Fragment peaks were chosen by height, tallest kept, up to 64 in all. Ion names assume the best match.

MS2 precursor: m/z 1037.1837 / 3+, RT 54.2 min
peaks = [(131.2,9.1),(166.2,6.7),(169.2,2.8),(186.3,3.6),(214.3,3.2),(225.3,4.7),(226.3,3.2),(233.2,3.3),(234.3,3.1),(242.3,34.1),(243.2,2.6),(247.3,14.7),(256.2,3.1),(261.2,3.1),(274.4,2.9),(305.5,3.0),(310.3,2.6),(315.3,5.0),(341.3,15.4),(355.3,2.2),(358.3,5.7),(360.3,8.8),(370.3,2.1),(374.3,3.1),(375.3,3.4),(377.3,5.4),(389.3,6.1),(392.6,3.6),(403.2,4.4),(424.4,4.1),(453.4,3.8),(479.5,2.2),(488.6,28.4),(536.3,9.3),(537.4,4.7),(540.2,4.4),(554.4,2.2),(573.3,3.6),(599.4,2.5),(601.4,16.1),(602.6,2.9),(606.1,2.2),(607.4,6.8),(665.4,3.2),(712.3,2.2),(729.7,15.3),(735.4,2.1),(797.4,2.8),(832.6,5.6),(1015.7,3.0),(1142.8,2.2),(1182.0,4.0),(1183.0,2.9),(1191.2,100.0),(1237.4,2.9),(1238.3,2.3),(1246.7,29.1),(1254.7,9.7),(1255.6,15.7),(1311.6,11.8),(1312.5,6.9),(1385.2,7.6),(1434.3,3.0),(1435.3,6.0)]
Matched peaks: a2 = 214.3, b2-NH3 = 225.3, b2 = 242.3, b3 = 341.3, y4-H2O = 374.3, y4-NH3 = 375.3, y6 = 536.3, b5 = 601.4, b5 13C = 602.6, y7 = 607.4, b6 = 729.7, y9 = 832.6, y22(2+) = 1142.8, y23(2+) = 1191.2, y25(2+) = 1311.6, y26(2+) = 1385.2
Interpretation: LQVM(ox)IQPSEDIVRPEN(deam)GPEQPQAGSSASK (80%); alternatively LQVM(ox)IQPSEDIVRPENGPEQ(deam)PQAGSSASK (10%)
The peaks do not settle the modification site.
Protein's organism: Mus musculus

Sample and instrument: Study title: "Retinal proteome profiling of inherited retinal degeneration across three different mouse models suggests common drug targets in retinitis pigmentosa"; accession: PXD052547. The specimen is from Mus musculus. Recorded for this sample: material: retina; genotype: RhoP23H/WT heterozygous; health: retinitis pigmentosa model (autosomal dominant). For digestion, trypsin was used. Instrument used: Orbitrap Fusion Lumos. Fragmentation used: HCD. Fragment masses are of low resolution, good to about 0.5 m/z.